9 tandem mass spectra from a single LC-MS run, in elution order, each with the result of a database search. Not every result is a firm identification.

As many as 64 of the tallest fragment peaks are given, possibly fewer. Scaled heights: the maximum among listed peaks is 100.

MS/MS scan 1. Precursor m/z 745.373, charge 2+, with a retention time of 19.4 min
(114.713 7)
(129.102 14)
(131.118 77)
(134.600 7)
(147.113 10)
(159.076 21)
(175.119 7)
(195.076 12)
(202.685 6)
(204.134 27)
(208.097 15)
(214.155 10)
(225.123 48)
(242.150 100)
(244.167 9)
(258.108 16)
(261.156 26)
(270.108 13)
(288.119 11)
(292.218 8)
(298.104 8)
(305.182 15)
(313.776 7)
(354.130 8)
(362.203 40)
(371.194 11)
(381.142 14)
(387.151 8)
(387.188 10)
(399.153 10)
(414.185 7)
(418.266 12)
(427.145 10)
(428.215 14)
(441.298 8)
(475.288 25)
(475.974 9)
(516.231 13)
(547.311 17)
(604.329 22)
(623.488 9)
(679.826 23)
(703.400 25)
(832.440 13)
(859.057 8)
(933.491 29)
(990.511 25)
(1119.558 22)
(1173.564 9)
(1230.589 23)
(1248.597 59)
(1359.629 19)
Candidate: IQEEGTEVE(cam)LTGK (0.65)
Annotated peaks: y1-H2O+ at 129.10, y1+ at 147.11, internal-GT at 159.08, y2+ at 204.13, a2+ at 214.16, b2-NH3+ at 225.12, b2+ at 242.15, internal-QE at 258.11, internal-EGT-H2O at 270.11, internal-EGT at 288.12, y3+ at 305.18, b3+ at 371.19, internal-QEE at 387.15, internal-GTEV at 387.19, y4+ at 418.27, internal-TEVE(cam) at 516.23, y5+ at 604.33, y12-H2O++ at 679.83, y6+ at 703.40, y7+ at 832.44, y8+ at 933.49, y9+ at 990.51, y10+ at 1119.56, y11-H2O+ at 1230.59, y11+ at 1248.60, y12-NH3+ at 1359.63

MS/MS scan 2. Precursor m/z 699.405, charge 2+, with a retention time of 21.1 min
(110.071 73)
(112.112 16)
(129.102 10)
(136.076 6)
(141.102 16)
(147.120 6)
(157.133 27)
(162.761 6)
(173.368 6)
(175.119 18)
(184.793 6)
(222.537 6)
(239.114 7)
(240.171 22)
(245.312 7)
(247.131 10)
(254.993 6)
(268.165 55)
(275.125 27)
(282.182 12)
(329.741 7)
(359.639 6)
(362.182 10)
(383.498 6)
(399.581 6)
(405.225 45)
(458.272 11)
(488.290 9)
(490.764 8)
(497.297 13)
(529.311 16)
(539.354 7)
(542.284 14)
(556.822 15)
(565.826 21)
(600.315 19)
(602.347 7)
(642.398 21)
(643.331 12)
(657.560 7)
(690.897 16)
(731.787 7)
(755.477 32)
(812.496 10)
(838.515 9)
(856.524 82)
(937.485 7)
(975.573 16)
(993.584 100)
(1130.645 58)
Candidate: (+26)-IQHHTLLASPVR (0.90)
Annotated peaks: immonium H at 110.07, a1+ at 112.11, y1+ at 175.12, internal-HT at 239.11, a2+ at 240.17, internal-HH-CO at 247.13, b2+ at 268.17, internal-HH at 275.13, b3+ at 405.23, y4+ at 458.27, y9-H2O++ at 488.29, y9++ at 497.30, y5+ at 529.31, b4+ at 542.28, y10-H2O++ at 556.82, y10++ at 565.83, y6+ at 642.40, b5+ at 643.33, precursor-NH3++ at 690.90, y7+ at 755.48, y8-H2O+ at 838.52, y8+ at 856.52, y9-H2O+ at 975.57, y9+ at 993.58, y10+ at 1130.65

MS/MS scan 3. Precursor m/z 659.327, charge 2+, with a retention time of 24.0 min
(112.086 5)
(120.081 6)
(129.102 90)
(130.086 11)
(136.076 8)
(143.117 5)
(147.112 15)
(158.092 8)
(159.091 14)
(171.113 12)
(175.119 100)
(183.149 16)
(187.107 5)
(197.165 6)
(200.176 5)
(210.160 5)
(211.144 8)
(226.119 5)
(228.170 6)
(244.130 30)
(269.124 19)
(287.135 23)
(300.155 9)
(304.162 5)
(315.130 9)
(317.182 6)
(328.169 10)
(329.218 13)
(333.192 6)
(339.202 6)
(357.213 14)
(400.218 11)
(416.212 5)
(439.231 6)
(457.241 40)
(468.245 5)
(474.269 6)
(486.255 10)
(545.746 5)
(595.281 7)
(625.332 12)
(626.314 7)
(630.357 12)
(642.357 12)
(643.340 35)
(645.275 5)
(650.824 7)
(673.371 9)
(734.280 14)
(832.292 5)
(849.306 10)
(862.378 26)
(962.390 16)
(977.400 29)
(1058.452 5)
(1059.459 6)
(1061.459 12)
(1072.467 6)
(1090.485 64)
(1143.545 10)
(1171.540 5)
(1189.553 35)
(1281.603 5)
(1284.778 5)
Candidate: KVLDSFC(cam)EGLK with a sodium ion in place of a proton (+21.982 Da) (unlocalised) (0.90)
Annotated peaks: immonium F at 120.08, y1-H2O+ at 129.10, y1-NH3+ at 130.09, y1+ at 147.11, a2+ at 200.18, b2-H2O+ at 210.16, b2-NH3+ at 211.14, b2+ at 228.17, y4+ at 468.25, y9++ at 545.75, y10++ at 595.28, y7+ at 862.38, y8+ at 977.40, b9+ at 1058.45, b9+ 13C at 1059.46, y9-H2O+ at 1072.47, y9+ at 1090.49, a10+ at 1143.55, b10+ at 1171.54, y10+ at 1189.55

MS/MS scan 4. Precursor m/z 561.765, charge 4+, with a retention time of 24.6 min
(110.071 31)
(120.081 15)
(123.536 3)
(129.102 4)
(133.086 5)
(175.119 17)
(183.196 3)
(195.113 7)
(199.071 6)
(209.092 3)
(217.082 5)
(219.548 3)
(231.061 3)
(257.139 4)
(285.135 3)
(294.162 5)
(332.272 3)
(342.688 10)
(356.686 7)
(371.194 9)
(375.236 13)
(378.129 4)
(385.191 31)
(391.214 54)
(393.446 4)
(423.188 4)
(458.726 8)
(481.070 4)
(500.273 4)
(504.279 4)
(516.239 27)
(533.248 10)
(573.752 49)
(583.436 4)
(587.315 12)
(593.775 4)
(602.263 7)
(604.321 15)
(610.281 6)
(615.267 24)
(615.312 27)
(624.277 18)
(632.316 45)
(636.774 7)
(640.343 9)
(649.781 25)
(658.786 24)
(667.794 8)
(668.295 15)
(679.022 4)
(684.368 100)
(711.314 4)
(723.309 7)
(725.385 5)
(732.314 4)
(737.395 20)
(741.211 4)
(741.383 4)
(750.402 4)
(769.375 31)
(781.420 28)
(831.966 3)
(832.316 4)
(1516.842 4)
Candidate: NRDFVHFDDTSEPPT(-h2o)ETVR (0.85)
Annotated peaks: immonium H at 110.07, immonium F at 120.08, y1+ at 175.12, internal-PP at 195.11, internal-DT-H2O at 199.07, internal-DT at 217.08, internal-DD at 231.06, internal-HF-CO at 257.14, internal-HF at 285.14, y5++ at 294.16, y6++ at 342.69, y3+ at 375.24, internal-FDD at 378.13, b6++ at 385.19, y7++ at 391.21, b7++ at 458.73, y4+ at 504.28, b8++ at 516.24, b4+ at 533.25, b9++ at 573.75, y5+ at 587.32, a5+ at 604.32, b10-H2O++ at 615.27, b10++ at 624.28, b5+ at 632.32, b11-H2O++ at 658.79, b11++ at 667.79, y6+ at 684.37, b12-H2O++ at 723.31, b12++ at 732.31, a6+ at 741.38, b6+ at 769.38, y7+ at 781.42

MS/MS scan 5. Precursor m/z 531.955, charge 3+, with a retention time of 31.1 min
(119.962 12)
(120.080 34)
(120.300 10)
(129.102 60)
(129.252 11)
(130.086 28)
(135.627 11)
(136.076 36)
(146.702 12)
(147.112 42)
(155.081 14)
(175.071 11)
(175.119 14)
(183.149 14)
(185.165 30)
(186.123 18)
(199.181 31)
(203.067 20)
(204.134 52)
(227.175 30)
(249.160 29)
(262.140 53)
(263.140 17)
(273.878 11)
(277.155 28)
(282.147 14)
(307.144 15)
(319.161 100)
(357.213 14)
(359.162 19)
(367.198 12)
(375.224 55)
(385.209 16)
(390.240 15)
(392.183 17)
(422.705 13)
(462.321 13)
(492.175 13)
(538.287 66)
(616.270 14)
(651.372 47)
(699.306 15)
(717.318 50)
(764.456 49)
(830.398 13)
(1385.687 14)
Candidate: DSNK(cam)NTLIIYLDK (0.55); or (cam)-DSNKNTLIIYLDK (0.15)
The peaks do not settle the modification site.
Annotated peaks for the leading candidate: y1-H2O+ at 129.10, y1-NH3+ at 130.09, immonium Y at 136.08, y1+ at 147.11, a2+ at 175.07, internal-LI-CO at 199.18, b2+ at 203.07, internal-LI at 227.18, internal-IY-CO at 249.16, y2+ at 262.14, internal-IY at 277.16, y3-H2O+ at 357.21, b6++ at 359.16, y3+ at 375.22, internal-IIY at 390.24, internal-YLD at 392.18, y4+ at 538.29, b5+ at 616.27, y5+ at 651.37, b6-H2O+ at 699.31, b6+ at 717.32, y6+ at 764.46, b7+ at 830.40

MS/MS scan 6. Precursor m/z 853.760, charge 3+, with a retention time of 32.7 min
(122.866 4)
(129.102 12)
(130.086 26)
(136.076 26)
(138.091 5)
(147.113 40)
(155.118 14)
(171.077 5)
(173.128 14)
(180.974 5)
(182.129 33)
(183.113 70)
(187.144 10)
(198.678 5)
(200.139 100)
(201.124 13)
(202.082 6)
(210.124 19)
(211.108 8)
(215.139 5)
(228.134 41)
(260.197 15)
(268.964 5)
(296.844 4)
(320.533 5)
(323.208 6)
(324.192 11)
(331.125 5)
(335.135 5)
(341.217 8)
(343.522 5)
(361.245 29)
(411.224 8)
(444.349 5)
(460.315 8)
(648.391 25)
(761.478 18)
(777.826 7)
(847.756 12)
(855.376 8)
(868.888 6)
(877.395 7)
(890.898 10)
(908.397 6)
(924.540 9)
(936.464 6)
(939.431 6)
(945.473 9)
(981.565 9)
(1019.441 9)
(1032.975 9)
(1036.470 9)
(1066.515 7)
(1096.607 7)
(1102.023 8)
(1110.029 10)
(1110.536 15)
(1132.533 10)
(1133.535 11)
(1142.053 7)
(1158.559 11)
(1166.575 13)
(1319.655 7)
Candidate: QVLSNENTQLNSNNGYLSTVTIK with a sodium ion in place of a proton (+21.982 Da) (unlocalised) (0.90)
Annotated peaks: y1-H2O+ at 129.10, y1-NH3+ at 130.09, immonium Y at 136.08, y1+ at 147.11, internal-LS-CO at 173.13, internal-LS-H2O at 183.11, internal-TI-CO at 187.14, a2+ at 200.14, internal-LS at 201.12, internal-SN at 202.08, b2-H2O+ at 210.12, b2-NH3+ at 211.11, internal-TI at 215.14, b2+ at 228.13, y2+ at 260.20, b3-H2O+ at 323.21, b3-NH3+ at 324.19, internal-NGY at 335.14, b3+ at 341.22, y3+ at 361.25, b4-NH3+ at 411.22, y4+ at 460.32, y6+ at 648.39, y7+ at 761.48, precursor-H2O+++ at 847.76, y8+ at 924.54, y9+ at 981.57, b9-NH3+ at 1019.44, b9+ at 1036.47, y19++ at 1066.52, y20++ at 1110.03, y20++ 13C at 1110.54, b10-NH3+ at 1132.53, b10-NH3+ 13C at 1133.54, y21++ at 1166.58

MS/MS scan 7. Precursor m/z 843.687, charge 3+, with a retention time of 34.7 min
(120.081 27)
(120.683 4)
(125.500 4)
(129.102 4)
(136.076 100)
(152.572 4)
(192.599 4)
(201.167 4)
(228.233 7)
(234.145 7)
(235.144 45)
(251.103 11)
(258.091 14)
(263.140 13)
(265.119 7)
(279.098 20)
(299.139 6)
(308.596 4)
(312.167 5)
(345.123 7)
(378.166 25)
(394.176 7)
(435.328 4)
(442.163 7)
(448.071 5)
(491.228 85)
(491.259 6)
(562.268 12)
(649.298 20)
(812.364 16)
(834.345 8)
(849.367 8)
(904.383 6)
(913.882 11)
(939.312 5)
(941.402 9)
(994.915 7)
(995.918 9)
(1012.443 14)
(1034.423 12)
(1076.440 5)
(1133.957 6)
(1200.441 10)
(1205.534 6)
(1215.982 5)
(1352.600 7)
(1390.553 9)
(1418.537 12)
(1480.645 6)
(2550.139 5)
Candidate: VYDYYETDEFAVAEYSAPC(cam)SK, carrying a sodium ion in place of a proton (+21.982 Da) at an undetermined site (0.90)
Annotated peaks: immonium F at 120.08, y1-H2O+ at 129.10, immonium Y at 136.08, y2+ at 234.15, a2+ at 235.14, internal-YS at 251.10, internal-PC(cam) at 258.09, b2+ at 263.14, internal-YD at 279.10, internal-PC(cam)S at 345.12, b3+ at 378.17, y3+ at 394.18, internal-YDY at 442.16, y4+ at 491.23, y5+ at 562.27, y6+ at 649.30, y7+ at 812.36, y16-H2O++ at 904.38, y8+ at 941.40, y17++ at 994.92, y9+ at 1012.44, y18++ at 1076.44, y19++ at 1133.96, b9+ at 1200.44, a11+ at 1390.55, b11+ at 1418.54, y13+ at 1480.65

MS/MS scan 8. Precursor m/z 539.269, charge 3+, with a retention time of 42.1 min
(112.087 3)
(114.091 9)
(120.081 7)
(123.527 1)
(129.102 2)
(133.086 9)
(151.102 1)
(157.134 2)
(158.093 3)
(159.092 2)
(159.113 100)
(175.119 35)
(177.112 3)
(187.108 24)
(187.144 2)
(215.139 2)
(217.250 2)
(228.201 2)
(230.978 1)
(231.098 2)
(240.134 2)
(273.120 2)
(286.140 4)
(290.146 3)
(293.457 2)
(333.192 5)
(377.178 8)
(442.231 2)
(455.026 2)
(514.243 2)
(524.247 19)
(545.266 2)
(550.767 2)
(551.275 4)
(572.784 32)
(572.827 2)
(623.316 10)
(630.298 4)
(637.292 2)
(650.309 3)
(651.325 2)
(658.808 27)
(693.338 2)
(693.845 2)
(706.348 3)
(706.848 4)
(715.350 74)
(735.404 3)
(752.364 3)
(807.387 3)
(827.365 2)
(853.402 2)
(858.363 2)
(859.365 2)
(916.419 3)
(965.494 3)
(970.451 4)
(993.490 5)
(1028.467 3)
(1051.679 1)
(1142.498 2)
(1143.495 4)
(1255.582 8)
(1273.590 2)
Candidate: SVLGDVGITEVFSDR, carrying a sodium ion in place of a proton (+21.982 Da) at an undetermined site (0.90)
Annotated peaks: immonium R-NH3 at 112.09, immonium F at 120.08, y1-NH3+ at 158.09, a2+ at 159.11, y1+ at 175.12, b2+ at 187.11, internal-IT-CO at 187.14, internal-IT at 215.14, internal-TE at 231.10, y2-NH3+ at 273.12, y2+ at 290.15, y3+ at 377.18, y4+ at 524.25, y5+ at 623.32, y11++ at 630.30, b7+ at 650.31, y12++ at 658.81, y13-H2O++ at 706.35, y13-H2O++ 13C at 706.85, y13++ at 715.35, y6+ at 752.36, y7+ at 853.40, a10+ at 965.49, b10+ at 993.49

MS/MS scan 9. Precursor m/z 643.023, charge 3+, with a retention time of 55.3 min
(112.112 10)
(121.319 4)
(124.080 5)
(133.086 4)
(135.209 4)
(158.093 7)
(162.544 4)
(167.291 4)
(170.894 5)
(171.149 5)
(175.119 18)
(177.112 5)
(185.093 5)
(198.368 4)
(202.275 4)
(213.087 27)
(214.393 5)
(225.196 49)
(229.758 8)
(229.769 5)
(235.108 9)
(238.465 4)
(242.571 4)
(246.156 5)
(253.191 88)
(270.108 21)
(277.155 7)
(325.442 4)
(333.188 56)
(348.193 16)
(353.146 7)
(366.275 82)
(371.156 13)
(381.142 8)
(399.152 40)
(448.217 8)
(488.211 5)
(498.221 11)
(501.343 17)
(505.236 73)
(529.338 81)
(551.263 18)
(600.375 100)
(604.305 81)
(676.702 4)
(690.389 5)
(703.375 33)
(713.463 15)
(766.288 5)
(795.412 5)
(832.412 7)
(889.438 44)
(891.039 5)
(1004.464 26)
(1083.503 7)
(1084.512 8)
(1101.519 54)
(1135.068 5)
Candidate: (+26)-LLIYAILPDGEVVGDSAR (0.90)
Annotated peaks: a1+ at 112.11, y1-NH3+ at 158.09, y1+ at 175.12, internal-PD-CO at 185.09, internal-PD at 213.09, a2+ at 225.20, internal-YA at 235.11, y2+ at 246.16, b2+ at 253.19, internal-PDG at 270.11, internal-IY at 277.16, y3+ at 333.19, internal-IYA at 348.19, b3+ at 366.28, internal-PDGE at 399.15, y4+ at 448.22, y5-NH3+ at 488.21, internal-PDGEV at 498.22, a4+ at 501.34, y5+ at 505.24, b4+ at 529.34, y11++ at 551.26, b5+ at 600.38, y6+ at 604.31, y7+ at 703.38, b6+ at 713.46, y8+ at 832.41, y9+ at 889.44, y10+ at 1004.46, y11-H2O+ at 1083.50, y11-H2O+ 13C at 1084.51, y11+ at 1101.52

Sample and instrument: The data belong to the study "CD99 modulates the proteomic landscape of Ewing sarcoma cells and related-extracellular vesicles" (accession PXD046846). Sample source (organism): Homo sapiens. Sample conditions: strain: TC-71; material: extracellular vesicles from cell culture medium; health: Ewing sarcoma; medium: IMDM with 10% vesicle-depleted fetal bovine serum; time: 24 h conditioning; extract: RIPA lysate, tryptic digest. Enzymatic digestion was performed using trypsin. Which instrument? Q Exactive.